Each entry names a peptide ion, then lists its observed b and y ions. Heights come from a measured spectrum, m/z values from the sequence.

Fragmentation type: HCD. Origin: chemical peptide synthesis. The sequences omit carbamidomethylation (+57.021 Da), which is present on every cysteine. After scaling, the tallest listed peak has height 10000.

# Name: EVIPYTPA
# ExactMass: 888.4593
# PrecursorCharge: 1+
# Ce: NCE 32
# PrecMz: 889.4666
# M/Z | Relative | Annotation
187.108 | 10000 | y2
229.118 | 5400 | b2
288.155 | 7798 | y3
342.202 | 1000 | b3
439.255 | 900 | b4
548.271 | 4399 | y5
661.356 | 500 | y6
703.366 | 600 | b6

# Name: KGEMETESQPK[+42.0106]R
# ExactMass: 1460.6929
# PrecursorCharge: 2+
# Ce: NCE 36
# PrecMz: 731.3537
# M/Z | Relative | Annotation
175.119 | 3301 | y1
186.124 | 1500 | b2
315.166 | 2000 | b3
442.277 | 5400 | y3
446.207 | 500 | b4
570.336 | 700 | y4
575.249 | 600 | b5
657.368 | 5698 | y5
676.297 | 500 | b6
786.410 | 3999 | y6
887.458 | 9800 | y7
892.372 | 400 | b8
1016.501 | 6602 | y8
1020.430 | 1100 | b9
1147.541 | 6099 | y9
1276.584 | 2700 | y10
1333.605 | 10000 | y11

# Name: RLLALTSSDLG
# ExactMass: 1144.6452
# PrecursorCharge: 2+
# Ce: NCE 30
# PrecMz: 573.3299
# M/Z | Relative | Annotation
189.123 | 1200 | y2
304.150 | 100 | y3
334.726 | 500 | b6 2+
383.277 | 400 | b3
454.314 | 600 | b4
479.272 | 100 | b9 2+
567.398 | 2600 | b5
668.445 | 1801 | b6
755.477 | 600 | b7
842.509 | 600 | b8
957.536 | 10000 | b9

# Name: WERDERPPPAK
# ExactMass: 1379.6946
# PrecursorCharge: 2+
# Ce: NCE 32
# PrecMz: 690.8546
# M/Z | Relative | Annotation
147.113 | 1300 | y1
315.203 | 1600 | y3
316.129 | 900 | b2
412.255 | 2500 | y4
472.230 | 1400 | b3
509.308 | 10000 | y5
533.294 | 8999 | y9 2+
587.257 | 9502 | b4
617.802 | 1700 | b10 2+
665.409 | 1500 | y6
716.300 | 2100 | b5
794.452 | 7598 | y7
872.401 | 5498 | b6
909.479 | 1700 | y8

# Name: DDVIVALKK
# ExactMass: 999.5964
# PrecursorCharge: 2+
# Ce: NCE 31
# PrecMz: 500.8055
# M/Z | Relative | Annotation
147.113 | 900 | y1
231.061 | 4900 | b2
275.208 | 2100 | y2
330.130 | 6899 | b3
336.244 | 400 | y6 2+
385.779 | 1500 | y7 2+
388.292 | 1300 | y3
443.214 | 1600 | b4
443.292 | 600 | y8 2+
459.329 | 3799 | y4
542.282 | 400 | b5
558.397 | 9902 | y5
613.319 | 400 | b6
671.481 | 10000 | y6
770.550 | 2100 | y7

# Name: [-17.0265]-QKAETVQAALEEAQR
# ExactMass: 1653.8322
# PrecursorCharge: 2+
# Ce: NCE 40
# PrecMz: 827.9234
# M/Z | Relative | Annotation
175.119 | 7402 | y1
240.134 | 8101 | b2
303.178 | 1200 | y2
311.171 | 7202 | b3
374.215 | 5098 | y3
440.214 | 3401 | b4
503.257 | 5298 | y4
541.262 | 900 | b5
632.300 | 3301 | y5
640.330 | 300 | b6
745.384 | 4099 | y6
816.421 | 6899 | y7
887.458 | 9199 | y8
1015.517 | 10000 | y9
1114.585 | 5298 | y10
1215.633 | 4399 | y11
1344.675 | 1400 | y12
1415.713 | 600 | y13

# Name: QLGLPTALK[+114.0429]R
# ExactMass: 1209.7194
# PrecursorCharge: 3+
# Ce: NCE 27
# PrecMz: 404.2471
# M/Z | Relative | Annotation
175.119 | 1400 | y1
242.150 | 700 | b2
265.674 | 900 | y3 2+
299.171 | 900 | b3
301.193 | 800 | y4 2+
400.243 | 10000 | y6 2+
412.255 | 3000 | b4
417.257 | 4700 | y2
509.308 | 300 | b5
530.341 | 6602 | y3
601.378 | 8999 | y4
681.393 | 300 | b7
702.426 | 4199 | y5
799.478 | 1899 | y6

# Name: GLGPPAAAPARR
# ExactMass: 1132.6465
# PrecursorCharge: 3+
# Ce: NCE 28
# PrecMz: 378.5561
# M/Z | Relative | Annotation
171.113 | 1000 | b2
175.119 | 500 | y1
228.134 | 200 | b3
250.159 | 100 | y4 2+
321.196 | 200 | y6 2+
356.714 | 400 | y7 2+
405.241 | 6001 | y8 2+
453.767 | 1600 | y9 2+
482.278 | 10000 | y10 2+
499.310 | 500 | y4
570.347 | 200 | y5
635.351 | 200 | b8
641.384 | 200 | y6
712.421 | 200 | y7
809.474 | 500 | y8

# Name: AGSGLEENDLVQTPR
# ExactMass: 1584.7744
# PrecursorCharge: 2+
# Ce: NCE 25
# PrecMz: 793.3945
# M/Z | Relative | Annotation
175.119 | 625 | y1
216.098 | 312 | b3
272.172 | 6875 | y2
273.119 | 1094 | b4
373.219 | 6875 | y3
386.203 | 2969 | b5
501.278 | 8125 | y4
515.246 | 2031 | b6
600.346 | 5312 | y5
600.796 | 312 | y10 2+
644.289 | 1406 | b7
657.338 | 312 | y11 2+
685.849 | 469 | y12 2+
713.430 | 3125 | y6
729.365 | 1250 | y13 2+
757.876 | 781 | y14 2+
758.332 | 625 | b8
828.457 | 2969 | y7
873.358 | 1406 | b9
942.500 | 5938 | y8
986.443 | 1250 | b10
1071.543 | 7812 | y9
1085.511 | 2031 | b11
1200.585 | 10000 | y10
1213.570 | 1406 | b12
1313.670 | 781 | y11
1314.617 | 938 | b13
1370.691 | 469 | y12

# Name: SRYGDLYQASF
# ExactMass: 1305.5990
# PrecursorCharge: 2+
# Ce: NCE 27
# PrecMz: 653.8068
# M/Z | Relative | Annotation
166.086 | 7002 | y1
244.140 | 600 | b2
253.118 | 9702 | y2
324.155 | 1200 | y3
346.672 | 200 | b6 2+
407.204 | 100 | b3
428.203 | 2700 | b7 2+
452.214 | 800 | y4
464.225 | 300 | b4
492.233 | 4700 | b8 2+
527.751 | 3701 | b9 2+
571.267 | 1200 | b10 2+
579.252 | 3201 | b5
615.277 | 200 | y5
692.336 | 7700 | b6
855.400 | 9600 | b7
983.458 | 10000 | b8
1054.495 | 9800 | b9
1141.527 | 2600 | b10

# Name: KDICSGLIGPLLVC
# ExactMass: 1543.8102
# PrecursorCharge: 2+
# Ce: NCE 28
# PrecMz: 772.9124
# M/Z | Relative | Annotation
179.048 | 10000 | y1
244.129 | 200 | b2
278.117 | 8301 | y2
357.213 | 500 | b3
391.201 | 1500 | y3
472.747 | 900 | b9 2+
517.244 | 500 | b4
521.273 | 2800 | b10 2+
577.816 | 3101 | b11 2+
601.338 | 900 | y5
604.276 | 300 | b5
634.358 | 1300 | b12 2+
658.359 | 2200 | y6
661.297 | 300 | b6
683.892 | 200 | b13 2+
771.443 | 600 | y7
774.381 | 2100 | b7
887.466 | 5200 | b8
944.487 | 2800 | b9
1041.540 | 500 | b10
1154.624 | 5000 | b11
1267.708 | 4700 | b12
1366.776 | 2200 | b13